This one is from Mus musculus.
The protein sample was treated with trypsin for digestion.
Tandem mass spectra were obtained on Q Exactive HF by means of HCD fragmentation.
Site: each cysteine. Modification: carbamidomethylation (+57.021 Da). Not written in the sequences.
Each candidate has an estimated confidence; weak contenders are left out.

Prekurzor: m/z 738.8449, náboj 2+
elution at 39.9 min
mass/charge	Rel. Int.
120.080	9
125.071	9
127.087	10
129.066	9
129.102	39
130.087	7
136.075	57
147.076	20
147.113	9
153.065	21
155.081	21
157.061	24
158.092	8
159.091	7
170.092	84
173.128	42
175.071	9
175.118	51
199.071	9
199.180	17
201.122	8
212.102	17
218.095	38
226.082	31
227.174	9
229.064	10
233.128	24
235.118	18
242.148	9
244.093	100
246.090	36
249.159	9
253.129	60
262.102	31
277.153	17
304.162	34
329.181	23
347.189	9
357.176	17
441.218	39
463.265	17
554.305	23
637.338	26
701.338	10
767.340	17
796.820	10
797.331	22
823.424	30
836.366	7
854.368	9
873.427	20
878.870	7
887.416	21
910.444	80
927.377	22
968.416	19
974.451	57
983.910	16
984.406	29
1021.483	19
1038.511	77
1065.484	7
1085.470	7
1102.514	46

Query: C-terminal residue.
That is arginine (R).

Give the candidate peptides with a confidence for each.
- SSSIQSWM[Oxidation]LHER (confident)

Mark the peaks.
175.118 y1 +R; 304.162 y2 +E; 441.218 y3 +H; 554.305 y4 +L; 701.338 y5 +M[Oxidation]; 887.416 y6 +W; 974.451 y7 +S; 1102.514 y8 +Q; 175.071 b2 +SS; 262.102 b3 +S; 158.092 y1-NH3; 637.338 y5-CH4SO; 823.424 y6-CH4SO; 910.444 y7-CH4SO; 1038.511 y8-CH4SO; 1085.470 y8-NH3; 157.061 b2-H2O; 244.093 b3-H2O; 357.176 b4-H2O; 147.076 a2; 329.181 int. SIQ; 159.091 immonium W

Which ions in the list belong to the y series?
y1, y2, y3, y4, y5, y6, y7 and y8.